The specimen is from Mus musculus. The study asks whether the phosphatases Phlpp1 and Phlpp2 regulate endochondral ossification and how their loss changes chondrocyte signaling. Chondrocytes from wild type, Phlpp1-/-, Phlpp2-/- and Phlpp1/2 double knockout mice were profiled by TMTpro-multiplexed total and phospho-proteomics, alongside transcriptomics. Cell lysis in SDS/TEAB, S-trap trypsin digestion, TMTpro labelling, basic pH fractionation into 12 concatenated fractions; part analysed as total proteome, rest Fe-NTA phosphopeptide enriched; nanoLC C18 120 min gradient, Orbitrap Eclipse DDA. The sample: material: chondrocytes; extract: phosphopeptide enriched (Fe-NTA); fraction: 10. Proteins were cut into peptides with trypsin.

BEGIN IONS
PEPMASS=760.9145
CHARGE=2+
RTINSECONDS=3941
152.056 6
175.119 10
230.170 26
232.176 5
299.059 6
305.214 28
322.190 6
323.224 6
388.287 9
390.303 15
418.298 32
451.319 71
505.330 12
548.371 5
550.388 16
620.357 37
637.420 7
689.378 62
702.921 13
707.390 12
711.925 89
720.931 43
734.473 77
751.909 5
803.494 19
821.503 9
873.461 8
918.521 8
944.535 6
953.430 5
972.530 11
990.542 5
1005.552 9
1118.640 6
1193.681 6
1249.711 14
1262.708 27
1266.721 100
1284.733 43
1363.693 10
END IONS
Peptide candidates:
- (tmtpro)-LSDS(ph)PSVK(tmtpro) (confidence 99%)
Modifications: a TMTpro tag on the N-terminus, phosphorylation on S4 and a TMTpro tag on K8; Molecular formula: C51[13C]14H112N11[15N]4O23P; Protein match: Polymerase delta-interacting protein 3 (Poldip3, Q8BG81); Protein positions: 365-372; Protein's organism: Mus musculus; Neutral mass: 1519.814 Da
Fragment matches: 305.214: cleaved tag; 390.303: a(1); 418.298: b(1); 451.319: y(1); 505.330: b(2); 550.388: y(2); 620.357: b(3); 637.420: y(3); 689.378: b(4)-H3PO4; 711.925: prec-H3PO4++; 734.473: y(4); 751.909: prec-H2O++; 803.494: y(5)-H3PO4; 873.461: b(6)-H3PO4; 918.521: y(6)-H3PO4; 953.430: b(6)-H2O; 972.530: b(7)-H3PO4; 1005.552: y(7)-H3PO4